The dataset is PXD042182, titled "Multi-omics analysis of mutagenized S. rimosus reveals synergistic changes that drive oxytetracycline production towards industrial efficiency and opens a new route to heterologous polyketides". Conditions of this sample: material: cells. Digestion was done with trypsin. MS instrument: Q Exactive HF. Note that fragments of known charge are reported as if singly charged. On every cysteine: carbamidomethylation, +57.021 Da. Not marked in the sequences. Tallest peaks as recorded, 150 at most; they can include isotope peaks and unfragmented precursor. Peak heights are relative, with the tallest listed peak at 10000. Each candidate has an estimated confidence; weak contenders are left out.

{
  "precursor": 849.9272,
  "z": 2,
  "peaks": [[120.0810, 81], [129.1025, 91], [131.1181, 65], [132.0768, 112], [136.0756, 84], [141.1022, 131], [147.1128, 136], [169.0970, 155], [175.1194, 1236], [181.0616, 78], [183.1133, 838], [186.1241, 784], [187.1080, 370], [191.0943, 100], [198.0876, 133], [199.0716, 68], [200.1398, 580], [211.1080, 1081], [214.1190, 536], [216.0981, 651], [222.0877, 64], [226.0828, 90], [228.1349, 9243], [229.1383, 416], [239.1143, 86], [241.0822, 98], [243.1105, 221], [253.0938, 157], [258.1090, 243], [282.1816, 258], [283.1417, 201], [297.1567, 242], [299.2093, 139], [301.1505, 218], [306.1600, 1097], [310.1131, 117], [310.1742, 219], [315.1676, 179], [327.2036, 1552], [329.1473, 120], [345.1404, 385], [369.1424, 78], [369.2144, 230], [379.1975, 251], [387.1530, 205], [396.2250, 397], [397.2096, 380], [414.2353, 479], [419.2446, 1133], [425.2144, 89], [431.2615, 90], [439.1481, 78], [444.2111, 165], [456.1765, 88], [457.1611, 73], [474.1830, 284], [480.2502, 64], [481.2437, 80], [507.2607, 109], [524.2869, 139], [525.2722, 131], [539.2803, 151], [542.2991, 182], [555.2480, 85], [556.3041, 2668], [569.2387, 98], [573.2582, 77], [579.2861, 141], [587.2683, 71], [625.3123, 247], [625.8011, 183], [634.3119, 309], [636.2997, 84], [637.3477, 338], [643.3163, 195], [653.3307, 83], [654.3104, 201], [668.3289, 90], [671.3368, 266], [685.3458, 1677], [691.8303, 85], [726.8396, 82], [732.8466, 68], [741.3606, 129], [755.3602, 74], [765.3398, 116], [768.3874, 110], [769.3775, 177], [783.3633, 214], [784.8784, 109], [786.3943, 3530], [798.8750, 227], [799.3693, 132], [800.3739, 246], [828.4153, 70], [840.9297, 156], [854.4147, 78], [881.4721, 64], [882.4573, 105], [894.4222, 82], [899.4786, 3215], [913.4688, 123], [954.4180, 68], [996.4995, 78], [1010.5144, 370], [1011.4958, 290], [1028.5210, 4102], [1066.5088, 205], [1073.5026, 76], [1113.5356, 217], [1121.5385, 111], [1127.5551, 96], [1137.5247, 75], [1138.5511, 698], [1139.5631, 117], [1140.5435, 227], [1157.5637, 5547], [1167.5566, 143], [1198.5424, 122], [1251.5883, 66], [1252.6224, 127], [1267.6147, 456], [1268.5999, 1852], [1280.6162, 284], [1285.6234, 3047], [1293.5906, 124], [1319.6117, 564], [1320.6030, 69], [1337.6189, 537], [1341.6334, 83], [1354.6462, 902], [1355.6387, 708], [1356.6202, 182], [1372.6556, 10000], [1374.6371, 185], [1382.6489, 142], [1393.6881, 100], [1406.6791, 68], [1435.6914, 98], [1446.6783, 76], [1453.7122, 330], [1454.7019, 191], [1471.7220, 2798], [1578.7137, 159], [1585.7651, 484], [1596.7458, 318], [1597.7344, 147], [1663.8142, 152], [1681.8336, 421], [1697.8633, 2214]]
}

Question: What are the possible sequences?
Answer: LNVSQEELTEHLMR (99%)

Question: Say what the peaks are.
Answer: 169.0970 internal VS-H2O | 175.1194 y1 | 186.1241 internal NV-CO | 187.1080 internal VS | 198.0876 internal SQ-H2O | 200.1398 a2 | 211.1080 b2-NH3 | 214.1190 internal NV | 216.0981 internal SQ | 228.1349 b2 | 229.1383 b2 isotope | 258.1090 internal QE | 283.1417 internal NVS-H2O | 297.1567 internal VSQ-H2O | 299.2093 a3 | 301.1505 internal NVS | 306.1600 y2 | 310.1742 b3-NH3 | 315.1676 internal VSQ | 327.2036 b3 | 345.1404 internal SQE | 369.1424 internal QEE-H2O | 387.1530 internal QEE | 396.2250 b4-H2O | 397.2096 b4-NH3 | 414.2353 b4 | 419.2446 y3 | 444.2111 internal VSQE | 474.1830 internal SQEE | 481.2437 internal LTEH | 524.2869 b5-H2O | 525.2722 b5-NH3 | 539.2803 y4-NH3 | 542.2991 b5 | 556.3041 y4 | 579.2861 y9++ | 634.3119 y10-H2O++ | 643.3163 y10++ | 653.3307 b6-H2O | 654.3104 b6-NH3 | 671.3368 b6 | 685.3458 y5 | 768.3874 y6-H2O | 784.8784 y13-NH3++ | 786.3943 y6 | 800.3739 b7 | 840.9297 prec-H2O++ | 881.4721 y7-H2O | 882.4573 y7-NH3 | 899.4786 y7 | 913.4688 b8 | 996.4995 b9-H2O | 1010.5144 y8-H2O | 1011.4958 y8-NH3 | 1028.5210 y8 | 1140.5435 y9-NH3 | 1157.5637 y9 | 1252.6224 a11 | 1267.6147 y10-H2O | 1268.5999 y10-NH3 | 1280.6162 b11 | 1285.6234 y10 | 1354.6462 y11-H2O | 1355.6387 y11-H2O isotope | 1372.6556 y11 | 1393.6881 b12 | 1453.7122 y12-H2O | 1471.7220 y12 | 1585.7651 y13

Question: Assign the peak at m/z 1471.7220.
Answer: The ion at m/z 1471.7220 is y12, corresponding to the last 12 residues (VSQEELTEHLMR), charge 1+.